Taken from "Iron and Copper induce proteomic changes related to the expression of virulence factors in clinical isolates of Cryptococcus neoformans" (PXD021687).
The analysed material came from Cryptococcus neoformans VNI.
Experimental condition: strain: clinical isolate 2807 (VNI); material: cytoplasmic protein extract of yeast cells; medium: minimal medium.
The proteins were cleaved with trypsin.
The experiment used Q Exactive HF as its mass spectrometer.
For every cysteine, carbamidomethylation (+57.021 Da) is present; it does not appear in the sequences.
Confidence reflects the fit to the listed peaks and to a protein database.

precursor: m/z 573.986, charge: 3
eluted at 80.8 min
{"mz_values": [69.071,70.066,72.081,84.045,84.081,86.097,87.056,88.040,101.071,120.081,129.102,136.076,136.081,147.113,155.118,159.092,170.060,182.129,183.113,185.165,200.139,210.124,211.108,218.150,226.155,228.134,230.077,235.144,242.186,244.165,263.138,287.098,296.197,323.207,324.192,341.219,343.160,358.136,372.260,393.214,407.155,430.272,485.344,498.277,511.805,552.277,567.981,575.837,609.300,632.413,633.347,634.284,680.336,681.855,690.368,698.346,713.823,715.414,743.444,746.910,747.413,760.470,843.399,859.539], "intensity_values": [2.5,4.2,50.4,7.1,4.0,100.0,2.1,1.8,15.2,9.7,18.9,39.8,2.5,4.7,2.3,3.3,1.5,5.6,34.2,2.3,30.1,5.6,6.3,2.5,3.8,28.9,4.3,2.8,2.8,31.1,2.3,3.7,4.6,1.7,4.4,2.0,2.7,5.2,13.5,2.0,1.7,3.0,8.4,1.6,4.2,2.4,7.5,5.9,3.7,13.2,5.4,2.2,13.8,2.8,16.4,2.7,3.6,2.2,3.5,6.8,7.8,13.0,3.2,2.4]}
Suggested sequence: QVINDGAYVQFLKPK
Probability correct: 99%
Mods: none | Formula: C80H126N20O22 | Monoisotopic mass: 1718.9356 Da | Explained intensity: 88% | Species: Cryptococcus neoformans | Observed mass: 1718.936 Da
Ions assigned: {"70.07": "immonium P", "72.08": "immonium V", "84.05": "immonium Q-NH3", "84.08": "immonium K-NH3", "86.10": "immonium L/I", "87.06": "immonium N", "88.04": "immonium D", "101.07": "a1+", "120.08": "immonium F", "129.10": "y1-H2O+", "136.08": "immonium Y", "147.11": "y1+", "200.14": "a2+", "210.12": "b2-H2O+", "211.11": "b2-NH3+", "226.16": "y2-H2O+", "228.13": "b2+", "230.08": "internal ND", "235.14": "internal YV-CO", "242.19": "internal LK", "244.17": "y2+", "263.14": "internal YV", "287.10": "internal NDG", "323.21": "b3-H2O+", "324.19": "b3-NH3+", "341.22": "b3+", "343.16": "internal IND", "358.14": "internal NDGA", "372.26": "y3+", "407.16": "internal DGAY", "430.27": "y7++", "485.34": "y4+", "498.28": "y13+++", "511.81": "y8++", "552.28": "b5-H2O+", "567.98": "precursor-H2O+++", "575.84": "y10++", "609.30": "b6-H2O+", "632.41": "y5+", "633.35": "y11++", "680.34": "b7-H2O+", "681.86": "y12-NH3++", "690.37": "y12++", "698.35": "b7+", "743.44": "y6-NH3+", "746.91": "y13++", "747.41": "y13++ M+1", "760.47": "y6+", "843.40": "b8-H2O+", "859.54": "y7+"}